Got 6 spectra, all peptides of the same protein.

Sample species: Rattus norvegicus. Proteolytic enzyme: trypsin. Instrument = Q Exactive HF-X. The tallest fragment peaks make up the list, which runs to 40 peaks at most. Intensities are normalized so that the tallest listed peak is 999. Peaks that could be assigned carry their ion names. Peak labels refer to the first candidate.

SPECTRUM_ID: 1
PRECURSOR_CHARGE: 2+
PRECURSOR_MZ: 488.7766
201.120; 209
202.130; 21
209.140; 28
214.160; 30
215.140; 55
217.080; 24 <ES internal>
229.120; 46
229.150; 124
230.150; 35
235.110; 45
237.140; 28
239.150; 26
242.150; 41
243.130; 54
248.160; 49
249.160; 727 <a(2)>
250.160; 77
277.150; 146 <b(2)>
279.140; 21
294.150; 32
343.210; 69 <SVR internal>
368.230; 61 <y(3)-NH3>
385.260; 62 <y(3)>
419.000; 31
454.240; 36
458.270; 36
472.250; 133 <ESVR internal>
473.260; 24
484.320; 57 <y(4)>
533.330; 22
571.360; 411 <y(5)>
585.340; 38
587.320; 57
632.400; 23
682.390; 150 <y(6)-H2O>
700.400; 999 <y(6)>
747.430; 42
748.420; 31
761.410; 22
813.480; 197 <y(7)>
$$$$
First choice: YLESVRPL (firm, 99%)

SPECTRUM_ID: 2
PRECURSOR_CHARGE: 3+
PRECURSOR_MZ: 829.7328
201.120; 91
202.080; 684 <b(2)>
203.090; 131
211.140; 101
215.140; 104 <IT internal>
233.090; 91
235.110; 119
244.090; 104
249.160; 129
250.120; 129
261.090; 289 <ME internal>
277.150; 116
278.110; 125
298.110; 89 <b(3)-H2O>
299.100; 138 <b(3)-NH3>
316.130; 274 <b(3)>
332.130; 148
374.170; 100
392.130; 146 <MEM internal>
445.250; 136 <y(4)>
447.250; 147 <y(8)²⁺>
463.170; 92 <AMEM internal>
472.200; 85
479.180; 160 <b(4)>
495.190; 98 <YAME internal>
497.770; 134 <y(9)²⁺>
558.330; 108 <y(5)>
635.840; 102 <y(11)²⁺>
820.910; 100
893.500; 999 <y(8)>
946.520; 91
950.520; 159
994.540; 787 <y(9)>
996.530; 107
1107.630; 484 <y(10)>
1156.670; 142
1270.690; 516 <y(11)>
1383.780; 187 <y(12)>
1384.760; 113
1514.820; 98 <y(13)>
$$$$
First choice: NSNYYAMEMLYITPTHIQAAR (firm, 99%)

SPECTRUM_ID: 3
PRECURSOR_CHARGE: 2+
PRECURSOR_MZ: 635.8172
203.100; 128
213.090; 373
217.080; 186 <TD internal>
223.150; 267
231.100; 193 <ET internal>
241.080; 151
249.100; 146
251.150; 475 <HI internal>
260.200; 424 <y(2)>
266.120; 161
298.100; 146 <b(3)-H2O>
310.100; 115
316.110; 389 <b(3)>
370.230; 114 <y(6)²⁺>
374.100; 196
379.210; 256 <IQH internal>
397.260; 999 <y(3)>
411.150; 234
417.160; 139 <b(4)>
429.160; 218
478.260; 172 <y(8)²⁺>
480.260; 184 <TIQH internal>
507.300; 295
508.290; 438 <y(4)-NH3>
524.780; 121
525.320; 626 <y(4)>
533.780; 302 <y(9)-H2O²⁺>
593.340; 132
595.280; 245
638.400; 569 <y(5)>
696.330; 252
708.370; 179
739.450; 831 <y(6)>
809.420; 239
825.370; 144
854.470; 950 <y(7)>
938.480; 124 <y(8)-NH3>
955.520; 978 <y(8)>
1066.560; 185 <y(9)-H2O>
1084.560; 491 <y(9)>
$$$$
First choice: GEETDTIQHIK (firm, 99%)

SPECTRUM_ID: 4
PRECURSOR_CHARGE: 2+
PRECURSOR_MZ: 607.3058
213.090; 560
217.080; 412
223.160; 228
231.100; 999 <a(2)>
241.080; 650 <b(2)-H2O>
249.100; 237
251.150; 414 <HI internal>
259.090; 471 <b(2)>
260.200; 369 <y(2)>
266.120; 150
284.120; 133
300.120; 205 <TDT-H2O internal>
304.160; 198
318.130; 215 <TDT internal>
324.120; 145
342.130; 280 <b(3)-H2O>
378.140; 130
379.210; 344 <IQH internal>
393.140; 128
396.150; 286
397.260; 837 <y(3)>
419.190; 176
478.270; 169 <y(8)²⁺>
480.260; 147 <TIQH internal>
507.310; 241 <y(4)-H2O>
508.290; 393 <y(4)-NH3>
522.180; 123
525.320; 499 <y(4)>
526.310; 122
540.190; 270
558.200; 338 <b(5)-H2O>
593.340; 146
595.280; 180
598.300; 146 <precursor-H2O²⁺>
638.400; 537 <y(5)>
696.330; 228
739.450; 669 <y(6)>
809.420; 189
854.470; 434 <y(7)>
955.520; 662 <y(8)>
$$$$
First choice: EETDTIQHIK (firm, 99%)

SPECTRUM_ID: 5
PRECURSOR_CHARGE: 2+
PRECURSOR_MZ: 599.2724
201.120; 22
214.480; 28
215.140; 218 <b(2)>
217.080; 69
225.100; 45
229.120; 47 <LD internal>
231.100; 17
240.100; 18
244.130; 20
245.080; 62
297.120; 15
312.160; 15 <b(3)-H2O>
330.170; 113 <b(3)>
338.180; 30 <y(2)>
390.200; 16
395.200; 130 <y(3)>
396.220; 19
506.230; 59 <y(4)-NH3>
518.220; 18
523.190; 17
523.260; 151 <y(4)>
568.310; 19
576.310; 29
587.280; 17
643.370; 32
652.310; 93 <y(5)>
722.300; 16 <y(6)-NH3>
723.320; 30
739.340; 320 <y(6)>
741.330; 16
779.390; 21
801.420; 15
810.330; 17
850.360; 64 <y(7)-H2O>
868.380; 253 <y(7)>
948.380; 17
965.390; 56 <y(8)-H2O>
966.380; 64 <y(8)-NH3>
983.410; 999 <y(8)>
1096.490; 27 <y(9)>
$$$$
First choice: TLDESEQGYR (firm, 99%)

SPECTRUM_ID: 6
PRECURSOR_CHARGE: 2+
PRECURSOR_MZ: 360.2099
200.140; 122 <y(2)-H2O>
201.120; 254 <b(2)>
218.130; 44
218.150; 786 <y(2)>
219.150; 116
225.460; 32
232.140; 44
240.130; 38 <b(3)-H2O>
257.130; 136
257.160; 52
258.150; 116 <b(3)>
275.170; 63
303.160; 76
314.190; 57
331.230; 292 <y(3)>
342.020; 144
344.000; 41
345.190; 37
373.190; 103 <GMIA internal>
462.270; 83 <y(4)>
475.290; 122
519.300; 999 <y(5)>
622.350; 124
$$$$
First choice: SLGMIAK (good, 90%)

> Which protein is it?
Carnitine O-palmitoyltransferase 1, liver isoform (Cpt1a, P32198).

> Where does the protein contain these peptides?
SLGMIAK (80-86), YLESVRPL (186-193), NSNYYAMEMLYITPTHIQAAR (251-271), GEETDTIQHIK (319-329), EETDTIQHIK (320-329), TLDESEQGYR (419-428).

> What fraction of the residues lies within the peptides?
57 of the 773 residues, or 7%.